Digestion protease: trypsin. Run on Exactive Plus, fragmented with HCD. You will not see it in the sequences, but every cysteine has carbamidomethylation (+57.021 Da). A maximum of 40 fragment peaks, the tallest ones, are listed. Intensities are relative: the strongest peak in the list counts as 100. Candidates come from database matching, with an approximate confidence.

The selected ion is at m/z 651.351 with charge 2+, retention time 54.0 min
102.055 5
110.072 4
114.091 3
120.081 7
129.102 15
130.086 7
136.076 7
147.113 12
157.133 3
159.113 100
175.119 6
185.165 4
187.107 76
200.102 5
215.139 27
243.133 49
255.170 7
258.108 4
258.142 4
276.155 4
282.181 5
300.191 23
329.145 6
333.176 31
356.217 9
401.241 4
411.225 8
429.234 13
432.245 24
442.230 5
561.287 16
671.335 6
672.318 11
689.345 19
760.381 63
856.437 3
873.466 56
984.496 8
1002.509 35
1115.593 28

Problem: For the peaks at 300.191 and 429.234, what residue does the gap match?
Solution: The spacing comes out at 129.043. That corresponds to glutamate (E), residue mass 129.043.

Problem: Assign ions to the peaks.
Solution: 147.113 y1 +K | 276.155 y2 +E | 333.176 y3 +G | 432.245 y4 +V | 561.287 y5 +E | 689.345 y6 +Q | 760.381 y7 +A | 873.466 y8 +L | 1002.509 y9 +E | 1115.593 y10 +L | 187.107 b2 +SV | 300.191 b3 +L | 429.234 b4 +E | 129.102 y1-H2O | 130.086 y1-NH3 | 258.142 y2-H2O | 671.335 y6-H2O | 672.318 y6-NH3 | 856.437 y8-NH3 | 984.496 y9-H2O | 282.181 b3-H2O | 411.225 b4-H2O | 159.113 a2 | 401.241 a4 | 200.102 internal AQ | 215.139 internal LE-CO | 243.133 internal LE | 258.108 internal QE | 329.145 internal AQE | 356.217 internal LEL | 442.230 internal ELAQ | 102.055 E immonium

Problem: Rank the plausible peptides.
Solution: SVLELAQEVGEK (secure, 99%)

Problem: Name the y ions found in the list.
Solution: y1, y2, y3, y4, y5, y6, y7, y8, y9 and y10.